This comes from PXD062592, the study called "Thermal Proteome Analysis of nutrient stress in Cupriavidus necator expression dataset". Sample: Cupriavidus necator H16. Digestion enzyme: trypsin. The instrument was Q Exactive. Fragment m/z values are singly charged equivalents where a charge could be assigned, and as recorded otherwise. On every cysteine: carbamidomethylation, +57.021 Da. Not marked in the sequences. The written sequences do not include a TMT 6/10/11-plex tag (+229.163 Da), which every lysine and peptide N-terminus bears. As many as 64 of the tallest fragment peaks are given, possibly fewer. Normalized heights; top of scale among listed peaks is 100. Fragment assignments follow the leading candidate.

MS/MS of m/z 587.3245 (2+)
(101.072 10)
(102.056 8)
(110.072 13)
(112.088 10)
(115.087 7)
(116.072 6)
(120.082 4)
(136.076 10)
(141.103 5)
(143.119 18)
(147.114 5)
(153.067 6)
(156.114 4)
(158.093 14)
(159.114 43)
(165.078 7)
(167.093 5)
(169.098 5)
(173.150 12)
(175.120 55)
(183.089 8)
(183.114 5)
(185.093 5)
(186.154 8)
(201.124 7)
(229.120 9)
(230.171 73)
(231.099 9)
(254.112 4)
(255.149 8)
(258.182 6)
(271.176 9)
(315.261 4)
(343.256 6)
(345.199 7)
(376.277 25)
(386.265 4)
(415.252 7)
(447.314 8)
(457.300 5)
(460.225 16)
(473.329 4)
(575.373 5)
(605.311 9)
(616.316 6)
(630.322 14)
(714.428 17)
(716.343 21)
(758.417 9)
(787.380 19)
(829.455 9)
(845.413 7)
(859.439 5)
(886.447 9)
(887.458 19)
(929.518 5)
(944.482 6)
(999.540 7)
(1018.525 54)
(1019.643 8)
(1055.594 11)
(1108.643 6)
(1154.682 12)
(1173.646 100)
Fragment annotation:
mz,ion
175.12,y1
714.43,y6
829.46,y7
345.20,b1
460.23,b2
716.34,b4
787.38,b5
886.45,b6
999.54,b7
158.09,y1-NH3
271.18,y2-NH3
1173.65,precursor
101.07,imm Q
112.09,imm R-NH3
230.17,whole tag
Top hit: DDQQAVLR (99%)
Mods: only the fixed ones
Calculated monoisotopic mass: 1172.6352 Da
Precursor mass error: -0.7 ppm
Share of listed intensity explained: 45%
Neutral mass: 1172.634 Da
Order not shown by the fragments: none